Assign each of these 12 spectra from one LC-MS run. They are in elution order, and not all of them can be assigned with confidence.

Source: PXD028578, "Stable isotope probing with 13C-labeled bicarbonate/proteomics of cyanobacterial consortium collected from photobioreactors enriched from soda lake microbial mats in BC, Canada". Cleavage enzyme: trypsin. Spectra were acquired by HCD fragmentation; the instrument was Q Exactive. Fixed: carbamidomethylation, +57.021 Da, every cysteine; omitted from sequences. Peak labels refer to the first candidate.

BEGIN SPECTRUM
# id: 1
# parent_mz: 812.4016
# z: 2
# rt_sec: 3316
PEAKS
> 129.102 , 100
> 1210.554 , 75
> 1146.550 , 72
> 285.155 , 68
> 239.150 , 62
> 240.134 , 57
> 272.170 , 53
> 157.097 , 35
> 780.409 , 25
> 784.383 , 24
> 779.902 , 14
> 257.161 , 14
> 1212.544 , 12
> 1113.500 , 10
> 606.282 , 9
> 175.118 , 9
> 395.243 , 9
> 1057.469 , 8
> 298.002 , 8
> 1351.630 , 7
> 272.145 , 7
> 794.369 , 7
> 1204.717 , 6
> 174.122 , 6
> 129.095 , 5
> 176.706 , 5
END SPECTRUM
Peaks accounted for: {"129.10": "a2", "157.10": "b2", "175.12": "y1", "257.16": "a3", "285.16": "b3", "395.24": "b4-18", "779.90": "p-64(2+)", "780.41": "p-64(2+) M+1", "1113.50": "y10", "1146.55": "y11-64", "1210.55": "y11"}
Assignment: GVQKPGSWTTTSAM(ox)R picked at isotope +1 (0.80)

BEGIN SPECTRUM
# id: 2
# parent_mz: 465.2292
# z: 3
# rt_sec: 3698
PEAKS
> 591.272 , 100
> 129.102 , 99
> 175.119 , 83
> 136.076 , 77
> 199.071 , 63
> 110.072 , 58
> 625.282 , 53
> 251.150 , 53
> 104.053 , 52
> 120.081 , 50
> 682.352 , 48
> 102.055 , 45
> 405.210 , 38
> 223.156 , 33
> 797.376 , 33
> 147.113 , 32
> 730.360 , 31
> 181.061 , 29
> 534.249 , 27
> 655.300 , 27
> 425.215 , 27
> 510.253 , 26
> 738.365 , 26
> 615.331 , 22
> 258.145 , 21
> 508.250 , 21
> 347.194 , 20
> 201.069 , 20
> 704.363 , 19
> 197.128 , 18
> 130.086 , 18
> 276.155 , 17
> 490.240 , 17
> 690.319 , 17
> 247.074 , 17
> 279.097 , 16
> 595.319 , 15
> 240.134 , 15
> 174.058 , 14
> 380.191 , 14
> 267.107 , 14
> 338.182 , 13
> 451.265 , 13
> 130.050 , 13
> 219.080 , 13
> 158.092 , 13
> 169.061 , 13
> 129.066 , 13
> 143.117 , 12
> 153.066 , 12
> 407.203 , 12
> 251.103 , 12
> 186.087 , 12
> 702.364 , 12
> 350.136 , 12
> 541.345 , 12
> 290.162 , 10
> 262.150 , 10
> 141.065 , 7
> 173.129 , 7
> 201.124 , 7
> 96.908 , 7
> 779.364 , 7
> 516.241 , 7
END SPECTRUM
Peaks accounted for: {"102.06": "imm. E", "110.07": "imm. H", "129.10": "y1-18", "130.09": "y1-17", "136.08": "imm. Y", "147.11": "y1", "223.16": "a2", "251.15": "b2", "258.15": "y2-18", "276.16": "y2", "338.18": "b3", "347.19": "y3", "350.14": "internal-DYA", "407.20": "b4-18", "425.22": "b4", "508.25": "b5-18", "510.25": "y4", "625.28": "y5", "655.30": "b6", "738.37": "y6"}
Assignment: HISSTEIDYAEK picked at isotope +1 (0.99)
Modified residues: none; Monoisotopic mass: 1391.6569 Da

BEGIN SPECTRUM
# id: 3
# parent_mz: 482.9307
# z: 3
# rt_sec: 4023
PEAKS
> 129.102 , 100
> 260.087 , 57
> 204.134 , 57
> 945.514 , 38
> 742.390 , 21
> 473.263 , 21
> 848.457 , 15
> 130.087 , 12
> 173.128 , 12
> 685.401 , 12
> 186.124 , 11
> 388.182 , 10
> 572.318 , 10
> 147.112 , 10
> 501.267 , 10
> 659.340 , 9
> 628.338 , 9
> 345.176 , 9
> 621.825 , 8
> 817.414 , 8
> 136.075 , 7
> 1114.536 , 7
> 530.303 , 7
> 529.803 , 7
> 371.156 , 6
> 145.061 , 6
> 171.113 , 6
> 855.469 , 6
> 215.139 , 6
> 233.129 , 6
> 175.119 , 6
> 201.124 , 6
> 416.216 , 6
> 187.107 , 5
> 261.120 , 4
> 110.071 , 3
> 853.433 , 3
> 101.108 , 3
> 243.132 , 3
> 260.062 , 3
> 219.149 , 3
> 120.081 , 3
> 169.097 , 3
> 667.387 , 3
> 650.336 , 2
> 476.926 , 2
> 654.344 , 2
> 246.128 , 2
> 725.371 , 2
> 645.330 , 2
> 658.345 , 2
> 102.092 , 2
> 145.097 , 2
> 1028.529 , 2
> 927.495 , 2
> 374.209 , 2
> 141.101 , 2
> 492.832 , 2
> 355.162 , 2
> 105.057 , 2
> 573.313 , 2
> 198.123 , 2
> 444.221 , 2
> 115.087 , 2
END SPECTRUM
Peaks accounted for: nothing assigned
Assignment: unassigned

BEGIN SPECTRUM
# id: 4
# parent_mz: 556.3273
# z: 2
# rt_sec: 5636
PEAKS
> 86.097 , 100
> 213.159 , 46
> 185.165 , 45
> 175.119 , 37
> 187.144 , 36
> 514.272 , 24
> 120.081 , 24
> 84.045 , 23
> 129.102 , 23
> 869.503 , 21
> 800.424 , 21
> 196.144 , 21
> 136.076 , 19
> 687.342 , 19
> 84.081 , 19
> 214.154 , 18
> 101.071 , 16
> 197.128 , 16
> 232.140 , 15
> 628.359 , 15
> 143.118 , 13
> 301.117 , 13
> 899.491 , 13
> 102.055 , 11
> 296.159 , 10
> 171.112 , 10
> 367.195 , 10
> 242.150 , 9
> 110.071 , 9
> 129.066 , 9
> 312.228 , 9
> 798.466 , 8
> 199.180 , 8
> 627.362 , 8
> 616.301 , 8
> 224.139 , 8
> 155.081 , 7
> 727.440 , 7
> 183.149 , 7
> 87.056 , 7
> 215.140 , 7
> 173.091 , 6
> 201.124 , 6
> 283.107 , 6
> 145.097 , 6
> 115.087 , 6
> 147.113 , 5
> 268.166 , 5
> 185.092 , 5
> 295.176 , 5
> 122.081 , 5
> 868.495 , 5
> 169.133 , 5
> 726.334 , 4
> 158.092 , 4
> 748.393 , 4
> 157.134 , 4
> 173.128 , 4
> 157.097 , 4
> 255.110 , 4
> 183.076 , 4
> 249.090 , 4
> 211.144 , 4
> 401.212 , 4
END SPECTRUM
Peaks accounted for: {"86.10": "imm. L/I", "87.06": "imm. N", "158.09": "y1-17", "175.12": "y1", "185.17": "a2", "213.16": "b2", "312.23": "b3", "616.30": "y5", "687.34": "y6", "800.42": "y7", "899.49": "y8"}
Assignment: VLVLANSPE(me)R (0.55)

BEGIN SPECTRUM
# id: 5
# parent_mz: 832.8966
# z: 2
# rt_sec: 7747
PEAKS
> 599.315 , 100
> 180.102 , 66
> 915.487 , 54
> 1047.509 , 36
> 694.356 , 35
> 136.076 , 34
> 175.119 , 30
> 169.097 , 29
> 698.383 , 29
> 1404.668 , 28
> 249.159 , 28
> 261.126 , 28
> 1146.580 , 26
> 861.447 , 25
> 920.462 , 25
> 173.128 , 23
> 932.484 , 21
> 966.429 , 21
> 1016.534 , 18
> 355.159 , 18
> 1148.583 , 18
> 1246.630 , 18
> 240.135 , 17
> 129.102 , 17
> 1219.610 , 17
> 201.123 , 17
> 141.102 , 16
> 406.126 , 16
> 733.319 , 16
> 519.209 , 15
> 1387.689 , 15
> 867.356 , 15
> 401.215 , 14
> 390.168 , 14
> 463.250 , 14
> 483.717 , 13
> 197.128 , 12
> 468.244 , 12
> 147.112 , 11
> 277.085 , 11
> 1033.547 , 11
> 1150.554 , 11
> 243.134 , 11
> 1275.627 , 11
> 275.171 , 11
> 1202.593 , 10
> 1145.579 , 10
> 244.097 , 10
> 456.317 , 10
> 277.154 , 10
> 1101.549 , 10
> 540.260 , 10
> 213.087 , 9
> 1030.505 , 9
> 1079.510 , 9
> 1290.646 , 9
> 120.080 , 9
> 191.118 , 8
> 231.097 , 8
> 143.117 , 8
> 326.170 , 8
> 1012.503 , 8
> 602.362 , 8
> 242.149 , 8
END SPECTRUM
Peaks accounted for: nothing assigned
Assignment: not identified

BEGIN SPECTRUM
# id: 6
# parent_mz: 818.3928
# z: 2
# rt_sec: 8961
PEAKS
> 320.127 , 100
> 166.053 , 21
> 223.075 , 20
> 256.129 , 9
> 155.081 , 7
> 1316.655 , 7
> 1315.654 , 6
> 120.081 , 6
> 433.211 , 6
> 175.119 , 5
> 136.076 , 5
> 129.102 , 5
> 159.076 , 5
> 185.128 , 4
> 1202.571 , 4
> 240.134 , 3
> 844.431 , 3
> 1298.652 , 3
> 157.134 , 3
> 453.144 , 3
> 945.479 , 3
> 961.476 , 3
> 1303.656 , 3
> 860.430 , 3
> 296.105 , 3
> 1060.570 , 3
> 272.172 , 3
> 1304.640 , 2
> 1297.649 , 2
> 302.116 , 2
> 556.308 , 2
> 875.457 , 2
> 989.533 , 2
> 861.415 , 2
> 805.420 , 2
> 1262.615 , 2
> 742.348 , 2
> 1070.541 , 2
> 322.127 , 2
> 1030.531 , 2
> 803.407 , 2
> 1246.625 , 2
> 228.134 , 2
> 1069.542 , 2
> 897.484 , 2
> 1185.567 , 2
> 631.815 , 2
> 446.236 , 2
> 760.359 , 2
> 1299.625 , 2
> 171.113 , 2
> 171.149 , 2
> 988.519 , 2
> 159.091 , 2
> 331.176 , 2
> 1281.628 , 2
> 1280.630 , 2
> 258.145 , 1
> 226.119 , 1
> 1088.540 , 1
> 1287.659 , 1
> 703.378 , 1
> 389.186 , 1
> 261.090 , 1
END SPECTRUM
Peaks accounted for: {"155.08": "internal-PG", "159.08": "y2-64", "166.05": "y1", "171.11": "internal-GL", "223.08": "y2", "228.13": "internal-LN", "240.13": "b2-18", "256.13": "y3-64", "258.15": "b2", "261.09": "internal-ME", "302.12": "y3-18", "320.13": "y3", "389.19": "b3", "433.21": "y4", "742.35": "b6-18", "760.36": "b6", "988.52": "y10", "1202.57": "b11", "1287.66": "a12", "1297.65": "b12-18", "1298.65": "b12-18 M+1", "1315.65": "b12", "1316.66": "b12 M+1"}
Assignment: EKMEELTGGLNLPGM(ox) picked at isotope +1 (0.99)
Modified residues: oxidation on M15; Monoisotopic mass: 1633.7691 Da

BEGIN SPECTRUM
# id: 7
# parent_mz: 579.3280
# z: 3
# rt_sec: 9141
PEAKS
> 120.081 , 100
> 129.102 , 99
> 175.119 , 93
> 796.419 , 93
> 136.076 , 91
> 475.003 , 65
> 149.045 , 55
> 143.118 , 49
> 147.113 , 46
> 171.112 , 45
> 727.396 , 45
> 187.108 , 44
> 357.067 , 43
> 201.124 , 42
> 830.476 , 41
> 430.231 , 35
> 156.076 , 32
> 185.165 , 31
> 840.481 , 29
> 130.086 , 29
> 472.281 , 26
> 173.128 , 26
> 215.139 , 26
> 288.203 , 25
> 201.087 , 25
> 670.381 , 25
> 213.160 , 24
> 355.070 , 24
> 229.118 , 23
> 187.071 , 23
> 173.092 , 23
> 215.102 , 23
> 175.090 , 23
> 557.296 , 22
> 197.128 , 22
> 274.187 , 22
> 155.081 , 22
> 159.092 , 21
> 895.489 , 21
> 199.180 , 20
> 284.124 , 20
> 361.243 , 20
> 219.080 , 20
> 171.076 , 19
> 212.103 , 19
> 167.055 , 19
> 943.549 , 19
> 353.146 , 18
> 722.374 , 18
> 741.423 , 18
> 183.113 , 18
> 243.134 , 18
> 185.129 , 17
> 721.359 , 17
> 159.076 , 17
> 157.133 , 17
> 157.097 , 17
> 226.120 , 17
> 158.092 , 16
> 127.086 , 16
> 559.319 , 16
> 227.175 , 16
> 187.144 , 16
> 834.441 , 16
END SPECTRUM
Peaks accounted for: {"129.10": "y1-18", "130.09": "y1-17", "136.08": "imm. Y", "143.12": "a2", "147.11": "y1", "171.11": "b2", "361.24": "y3", "722.37": "y6-17", "727.40": "b7", "796.42": "y7", "830.48": "y15-18(2+)", "840.48": "b8", "895.49": "y8"}
Assignment: GLKELGELVGSYQTLK picked at isotope +1 (0.90)
Modified residues: none; Monoisotopic mass: 1733.9564 Da

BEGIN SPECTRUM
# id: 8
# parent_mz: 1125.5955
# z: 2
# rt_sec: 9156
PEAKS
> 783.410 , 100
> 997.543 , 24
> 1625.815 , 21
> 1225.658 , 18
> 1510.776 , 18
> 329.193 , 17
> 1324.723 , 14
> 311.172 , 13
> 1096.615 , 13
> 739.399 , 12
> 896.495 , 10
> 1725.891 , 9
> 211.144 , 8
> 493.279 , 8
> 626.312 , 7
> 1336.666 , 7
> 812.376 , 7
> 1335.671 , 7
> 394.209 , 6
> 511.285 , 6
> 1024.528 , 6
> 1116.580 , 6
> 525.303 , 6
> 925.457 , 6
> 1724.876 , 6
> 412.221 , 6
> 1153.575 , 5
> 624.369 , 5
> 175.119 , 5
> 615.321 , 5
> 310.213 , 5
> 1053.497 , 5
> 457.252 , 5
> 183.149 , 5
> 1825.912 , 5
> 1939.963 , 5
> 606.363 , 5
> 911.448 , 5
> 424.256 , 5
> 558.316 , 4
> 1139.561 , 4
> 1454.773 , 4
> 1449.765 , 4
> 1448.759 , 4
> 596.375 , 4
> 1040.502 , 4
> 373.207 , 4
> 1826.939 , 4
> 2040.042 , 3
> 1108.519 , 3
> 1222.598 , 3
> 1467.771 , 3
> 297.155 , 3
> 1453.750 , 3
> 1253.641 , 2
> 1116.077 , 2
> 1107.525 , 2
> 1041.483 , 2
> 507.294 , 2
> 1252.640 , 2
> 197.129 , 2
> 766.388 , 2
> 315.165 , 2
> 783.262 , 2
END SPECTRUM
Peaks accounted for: {"175.12": "y1", "183.15": "a2", "197.13": "internal-PV", "211.14": "b2", "297.16": "internal-VNT-18", "310.21": "b3", "311.17": "internal-PVN", "315.17": "internal-VNT", "329.19": "y3", "412.22": "internal-PVNT", "424.26": "b4", "457.25": "y4", "507.29": "b5-18", "511.29": "internal-PVNTV", "525.30": "b5", "596.38": "a6", "606.36": "b6-18", "615.32": "y6", "624.37": "b6", "626.31": "internal-PVNTVD", "739.40": "b7", "766.39": "y8-17", "783.41": "y8", "896.50": "y9", "925.46": "b9", "997.54": "y10", "1024.53": "b10", "1096.62": "y11", "1116.08": "p-18(2+)", "1116.58": "p-17(2+)", "1153.58": "b11", "1225.66": "y12", "1252.64": "b12", "1253.64": "b12 M+1", "1324.72": "y13", "1335.67": "b13-18", "1336.67": "b13-17", "1448.76": "b14-18", "1449.77": "b14-18 M+1", "1453.75": "y14", "1510.78": "y15", "1625.82": "y16", "1724.88": "y17", "1725.89": "y17 M+1", "1825.91": "y18", "1939.96": "y19"}
Assignment: IPVNTVDGEVEVTIPAGTQPGR picked at isotope +1 (0.99)
Modified residues: none; Monoisotopic mass: 2248.1699 Da

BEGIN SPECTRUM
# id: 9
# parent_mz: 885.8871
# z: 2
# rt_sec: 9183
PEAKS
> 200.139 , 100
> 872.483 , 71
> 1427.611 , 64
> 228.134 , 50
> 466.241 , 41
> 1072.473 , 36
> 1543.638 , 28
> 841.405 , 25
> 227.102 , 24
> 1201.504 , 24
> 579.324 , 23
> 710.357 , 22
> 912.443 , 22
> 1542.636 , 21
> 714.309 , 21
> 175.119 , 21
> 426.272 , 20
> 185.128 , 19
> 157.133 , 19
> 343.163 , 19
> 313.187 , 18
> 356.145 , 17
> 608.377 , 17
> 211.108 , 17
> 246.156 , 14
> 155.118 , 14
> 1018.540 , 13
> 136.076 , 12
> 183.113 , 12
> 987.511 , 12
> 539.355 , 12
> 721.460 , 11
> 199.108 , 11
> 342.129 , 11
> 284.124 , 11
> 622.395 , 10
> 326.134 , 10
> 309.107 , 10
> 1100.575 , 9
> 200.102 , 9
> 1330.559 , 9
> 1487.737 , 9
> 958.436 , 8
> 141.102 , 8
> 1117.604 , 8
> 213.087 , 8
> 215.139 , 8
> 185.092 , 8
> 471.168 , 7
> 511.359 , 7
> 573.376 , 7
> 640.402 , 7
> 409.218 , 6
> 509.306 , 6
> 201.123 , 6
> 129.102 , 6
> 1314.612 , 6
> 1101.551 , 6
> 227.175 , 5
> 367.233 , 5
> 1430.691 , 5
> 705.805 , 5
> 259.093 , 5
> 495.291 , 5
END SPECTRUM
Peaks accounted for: {"136.08": "imm. Y", "175.12": "y1", "185.09": "internal-DP-28", "199.11": "internal-PE-28", "200.14": "a2", "211.11": "b2-17", "213.09": "internal-DP", "227.10": "internal-PE", "228.13": "b2", "246.16": "y2", "259.09": "internal-EE", "326.13": "b3-17", "342.13": "internal-DPE", "343.16": "b3", "356.15": "internal-PEE", "409.22": "y3", "466.24": "y4", "471.17": "internal-DPEE", "579.32": "y5", "714.31": "y12(2+)", "841.41": "y7", "912.44": "y8", "1072.47": "y9", "1330.56": "y11", "1427.61": "y12", "1542.64": "y13", "1543.64": "y13 M+1"}
Assignment: NIDPEECAMMLGYAR picked at isotope +1 (0.99)
Modified residues: only the fixed ones; Monoisotopic mass: 1768.7583 Da

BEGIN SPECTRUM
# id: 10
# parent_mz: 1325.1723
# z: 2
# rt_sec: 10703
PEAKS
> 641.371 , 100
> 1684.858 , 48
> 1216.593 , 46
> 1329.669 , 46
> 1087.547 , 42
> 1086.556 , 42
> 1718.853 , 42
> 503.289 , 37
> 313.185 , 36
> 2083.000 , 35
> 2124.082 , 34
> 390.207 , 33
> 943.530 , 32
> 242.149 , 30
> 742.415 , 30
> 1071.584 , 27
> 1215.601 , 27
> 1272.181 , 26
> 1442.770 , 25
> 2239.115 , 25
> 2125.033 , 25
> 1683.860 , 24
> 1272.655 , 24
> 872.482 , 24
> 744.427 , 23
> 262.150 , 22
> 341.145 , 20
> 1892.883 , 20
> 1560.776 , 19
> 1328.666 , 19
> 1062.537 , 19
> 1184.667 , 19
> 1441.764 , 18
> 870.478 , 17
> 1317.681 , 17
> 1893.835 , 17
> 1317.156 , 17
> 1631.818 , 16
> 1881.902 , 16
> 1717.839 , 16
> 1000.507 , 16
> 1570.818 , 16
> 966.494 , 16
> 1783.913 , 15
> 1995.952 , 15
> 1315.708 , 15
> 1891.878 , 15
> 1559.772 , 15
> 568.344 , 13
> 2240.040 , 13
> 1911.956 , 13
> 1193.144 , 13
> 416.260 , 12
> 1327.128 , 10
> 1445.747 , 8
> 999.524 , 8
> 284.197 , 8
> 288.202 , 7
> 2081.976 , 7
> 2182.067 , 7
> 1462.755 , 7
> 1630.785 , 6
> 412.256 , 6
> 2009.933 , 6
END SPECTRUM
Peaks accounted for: nothing assigned
Assignment: unknown

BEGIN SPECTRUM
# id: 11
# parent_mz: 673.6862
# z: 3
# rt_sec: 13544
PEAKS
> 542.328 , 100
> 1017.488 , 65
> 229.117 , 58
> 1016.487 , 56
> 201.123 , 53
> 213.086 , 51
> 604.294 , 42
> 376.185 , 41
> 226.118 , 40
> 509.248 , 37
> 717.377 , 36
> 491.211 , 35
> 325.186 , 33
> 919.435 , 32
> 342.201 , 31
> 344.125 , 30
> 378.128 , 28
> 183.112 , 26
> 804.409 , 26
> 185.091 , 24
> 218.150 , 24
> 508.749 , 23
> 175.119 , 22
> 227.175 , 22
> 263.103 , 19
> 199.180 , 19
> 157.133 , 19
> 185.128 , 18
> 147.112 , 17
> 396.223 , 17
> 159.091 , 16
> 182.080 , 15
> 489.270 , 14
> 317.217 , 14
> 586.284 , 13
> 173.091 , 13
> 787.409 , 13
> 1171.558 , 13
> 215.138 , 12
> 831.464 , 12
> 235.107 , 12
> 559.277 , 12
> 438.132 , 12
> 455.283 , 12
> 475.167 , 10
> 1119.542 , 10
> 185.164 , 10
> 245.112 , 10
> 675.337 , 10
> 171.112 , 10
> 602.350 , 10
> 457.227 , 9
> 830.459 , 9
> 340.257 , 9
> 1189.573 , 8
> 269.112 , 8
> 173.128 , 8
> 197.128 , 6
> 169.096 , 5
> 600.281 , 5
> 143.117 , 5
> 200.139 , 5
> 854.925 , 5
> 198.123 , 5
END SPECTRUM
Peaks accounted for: {"143.12": "internal-VA-28", "147.11": "y1", "157.13": "internal-IA-28", "171.11": "internal-VA", "173.09": "internal-AT", "185.09": "internal-PD-28", "185.13": "internal-IA", "198.12": "internal-PQ-28", "199.18": "internal-LL-28", "200.14": "y2-18", "201.12": "a2", "213.09": "internal-PD", "218.15": "y2", "226.12": "internal-PQ", "227.18": "internal-LL", "229.12": "b2", "235.11": "internal-DF-28", "263.10": "internal-DF", "317.22": "y3", "325.19": "internal-PQV", "340.26": "internal-LLI", "342.20": "internal-DLL", "344.13": "internal-PDM", "376.19": "b3", "378.13": "internal-DFD", "396.22": "internal-PQVA", "455.28": "internal-DLLI", "475.17": "internal-PDMM", "489.27": "internal-FDLL", "491.21": "b4", "508.75": "y9(2+)", "509.25": "y9(2+) M+1", "542.33": "y5", "586.28": "b5-18", "604.29": "b5", "717.38": "b6", "804.41": "y7", "830.46": "b7", "831.46": "b7 M+1", "919.44": "y8", "1016.49": "y9", "1017.49": "y9 M+1"}
Assignment: LDFDLLIATPDMMPQVAK picked at isotope +1 (0.99)
Modified residues: none; Monoisotopic mass: 2017.0264 Da

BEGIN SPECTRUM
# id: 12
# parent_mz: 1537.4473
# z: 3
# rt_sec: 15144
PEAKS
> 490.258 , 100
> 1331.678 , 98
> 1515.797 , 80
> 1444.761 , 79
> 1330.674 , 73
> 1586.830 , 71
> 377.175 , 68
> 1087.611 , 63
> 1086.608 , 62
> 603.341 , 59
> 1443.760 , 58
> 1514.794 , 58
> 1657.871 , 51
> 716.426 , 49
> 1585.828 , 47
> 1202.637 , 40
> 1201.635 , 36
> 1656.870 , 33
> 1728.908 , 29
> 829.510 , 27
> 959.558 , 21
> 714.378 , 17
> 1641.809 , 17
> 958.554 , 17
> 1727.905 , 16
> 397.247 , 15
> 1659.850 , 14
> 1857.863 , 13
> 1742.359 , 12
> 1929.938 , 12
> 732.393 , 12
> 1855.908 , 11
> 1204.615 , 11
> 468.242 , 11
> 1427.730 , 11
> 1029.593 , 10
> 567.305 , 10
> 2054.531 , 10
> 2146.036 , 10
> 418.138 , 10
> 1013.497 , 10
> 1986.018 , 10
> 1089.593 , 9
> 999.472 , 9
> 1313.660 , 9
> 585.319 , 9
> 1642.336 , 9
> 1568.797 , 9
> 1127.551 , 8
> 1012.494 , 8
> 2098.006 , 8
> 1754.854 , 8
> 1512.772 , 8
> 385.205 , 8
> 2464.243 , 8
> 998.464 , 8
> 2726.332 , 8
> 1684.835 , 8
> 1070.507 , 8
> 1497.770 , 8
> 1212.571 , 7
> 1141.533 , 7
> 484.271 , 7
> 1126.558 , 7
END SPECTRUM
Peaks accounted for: {"714.38": "b12(2+)", "1330.67": "y24-17(2+)", "1427.73": "b12", "1568.80": "y14-17", "1585.83": "y14", "1586.83": "y14 M+1", "1656.87": "b14-17", "1657.87": "b14-17 M+1", "1684.84": "y30(2+)"}
Assignment: QMQQIRGRQIGMVFQEPM(ox)SSLNPVYSIGFQLAEAIDPQQR picked at isotope +3 (0.35); or QMQQIRGRQIGM(ox)VFQEPMSSLNPVYSIGFQLAEAIDPQQR picked at isotope +3 (0.10); or QM(ox)QQIRGRQIGMVFQEPMSSLNPVYSIGFQLAEAIDPQQR picked at isotope +3 (0.05)